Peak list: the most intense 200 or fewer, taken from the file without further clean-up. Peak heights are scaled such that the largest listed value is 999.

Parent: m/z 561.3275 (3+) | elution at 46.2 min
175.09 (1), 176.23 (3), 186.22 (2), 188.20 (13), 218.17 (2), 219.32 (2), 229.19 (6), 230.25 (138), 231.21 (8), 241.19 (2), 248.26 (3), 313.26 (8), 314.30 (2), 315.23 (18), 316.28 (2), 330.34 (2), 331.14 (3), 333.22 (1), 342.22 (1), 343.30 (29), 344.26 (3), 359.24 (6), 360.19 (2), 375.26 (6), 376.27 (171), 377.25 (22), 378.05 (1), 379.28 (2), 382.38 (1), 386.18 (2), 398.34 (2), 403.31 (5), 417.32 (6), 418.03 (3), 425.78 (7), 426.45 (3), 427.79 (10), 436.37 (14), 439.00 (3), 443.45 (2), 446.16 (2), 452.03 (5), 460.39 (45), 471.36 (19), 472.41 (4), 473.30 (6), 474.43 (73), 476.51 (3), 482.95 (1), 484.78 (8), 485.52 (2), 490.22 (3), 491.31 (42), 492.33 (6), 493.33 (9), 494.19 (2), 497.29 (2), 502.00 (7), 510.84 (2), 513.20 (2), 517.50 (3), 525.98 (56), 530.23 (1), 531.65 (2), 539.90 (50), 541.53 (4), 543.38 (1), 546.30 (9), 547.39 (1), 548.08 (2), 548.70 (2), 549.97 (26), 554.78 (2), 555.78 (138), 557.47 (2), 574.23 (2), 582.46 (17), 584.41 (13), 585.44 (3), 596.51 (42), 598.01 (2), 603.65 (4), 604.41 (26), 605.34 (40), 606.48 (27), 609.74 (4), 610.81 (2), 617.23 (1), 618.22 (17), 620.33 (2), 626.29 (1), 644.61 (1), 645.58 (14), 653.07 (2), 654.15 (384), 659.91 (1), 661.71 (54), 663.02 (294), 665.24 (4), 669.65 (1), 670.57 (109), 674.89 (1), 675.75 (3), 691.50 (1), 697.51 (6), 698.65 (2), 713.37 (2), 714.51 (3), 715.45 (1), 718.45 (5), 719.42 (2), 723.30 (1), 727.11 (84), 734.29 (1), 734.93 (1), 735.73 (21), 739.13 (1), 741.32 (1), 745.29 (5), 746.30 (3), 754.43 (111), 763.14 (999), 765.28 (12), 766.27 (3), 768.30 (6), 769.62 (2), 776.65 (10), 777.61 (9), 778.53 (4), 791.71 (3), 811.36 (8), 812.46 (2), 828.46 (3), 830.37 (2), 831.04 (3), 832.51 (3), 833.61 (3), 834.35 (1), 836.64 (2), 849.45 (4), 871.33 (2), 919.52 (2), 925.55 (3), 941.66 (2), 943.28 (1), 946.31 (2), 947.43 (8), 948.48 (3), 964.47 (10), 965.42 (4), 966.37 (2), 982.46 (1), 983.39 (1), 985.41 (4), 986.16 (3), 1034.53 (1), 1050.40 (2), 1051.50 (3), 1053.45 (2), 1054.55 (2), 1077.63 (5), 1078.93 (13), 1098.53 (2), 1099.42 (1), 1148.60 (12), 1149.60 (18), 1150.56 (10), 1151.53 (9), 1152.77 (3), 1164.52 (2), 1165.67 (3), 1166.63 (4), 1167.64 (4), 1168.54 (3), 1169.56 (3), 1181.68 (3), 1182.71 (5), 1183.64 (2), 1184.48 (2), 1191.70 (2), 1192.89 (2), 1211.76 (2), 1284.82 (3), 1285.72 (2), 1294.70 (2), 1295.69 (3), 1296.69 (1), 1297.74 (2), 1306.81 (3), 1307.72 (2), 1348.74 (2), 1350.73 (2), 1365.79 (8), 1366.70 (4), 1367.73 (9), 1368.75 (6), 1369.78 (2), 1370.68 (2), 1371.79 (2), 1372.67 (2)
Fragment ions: -
Shortlist: no peptide assigned
Neutral mass: 1680.961 Da

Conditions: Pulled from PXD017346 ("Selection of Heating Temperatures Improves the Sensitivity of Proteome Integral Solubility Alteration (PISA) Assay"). Source species: Homo sapiens. Experimental condition: material: cell line lysate. Protein cleavage by trypsin. Acquisition: CID on Orbitrap Fusion. Fragments were measured at unit resolution, so match them within 0.5 m/z.